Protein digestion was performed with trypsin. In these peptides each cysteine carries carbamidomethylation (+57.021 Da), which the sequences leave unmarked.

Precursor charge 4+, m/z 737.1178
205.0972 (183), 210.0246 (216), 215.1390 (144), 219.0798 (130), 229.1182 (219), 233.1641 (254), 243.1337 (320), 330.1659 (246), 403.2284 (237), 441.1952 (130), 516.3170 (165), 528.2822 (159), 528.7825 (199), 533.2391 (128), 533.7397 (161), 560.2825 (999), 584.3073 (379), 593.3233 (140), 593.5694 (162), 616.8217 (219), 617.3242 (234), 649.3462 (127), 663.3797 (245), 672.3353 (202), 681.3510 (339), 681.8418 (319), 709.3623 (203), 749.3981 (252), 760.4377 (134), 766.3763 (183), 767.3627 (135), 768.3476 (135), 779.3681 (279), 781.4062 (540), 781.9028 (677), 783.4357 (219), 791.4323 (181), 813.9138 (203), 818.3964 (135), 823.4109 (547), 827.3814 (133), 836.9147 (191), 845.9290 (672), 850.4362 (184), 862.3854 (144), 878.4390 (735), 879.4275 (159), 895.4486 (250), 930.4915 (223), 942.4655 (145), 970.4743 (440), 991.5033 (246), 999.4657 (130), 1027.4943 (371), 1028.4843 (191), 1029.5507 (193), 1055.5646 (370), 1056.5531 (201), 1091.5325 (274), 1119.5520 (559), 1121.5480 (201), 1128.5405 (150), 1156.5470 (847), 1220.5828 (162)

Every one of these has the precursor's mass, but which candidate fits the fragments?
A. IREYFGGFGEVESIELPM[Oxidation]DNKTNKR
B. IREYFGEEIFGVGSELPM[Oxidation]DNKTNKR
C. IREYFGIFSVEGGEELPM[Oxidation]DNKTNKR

Best fit: A
The counts of b and y ions that match are 14 for A, 8 for B and 7 for C.

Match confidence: 99%
Ions assigned:
330.17  int ESI
528.28  y(9)-CH4SO^2
528.78  y(9)-CH4SO^2 M+1
560.28  y(9)^2
616.82  y(10)^2
617.32  y(10)^2 M+1
649.35  y(11)-CH4SO^2
672.34  y(11)-H2O^2
681.35  y(11)^2
709.36  b(5)
749.40  y(13)-CH4SO^2
760.44  y(6)
766.38  b(6)
781.41  y(13)^2
781.90  y(13)^2 M+1
823.41  b(7)
836.91  y(14)-H2O^2
845.93  y(14)^2
895.45  y(15)^2
970.47  b(8)
1027.49  b(9)
1119.55  y(9)
1128.54  a(10)
1156.55  b(10)
Probably co-isolated: LGEHNIDVLEGNEQFINAAK [z=3] - y(4) 403.23, y(6) 663.38, b(7) 779.37, y(7) 791.43, b(8) 878.44, y(11) 1220.58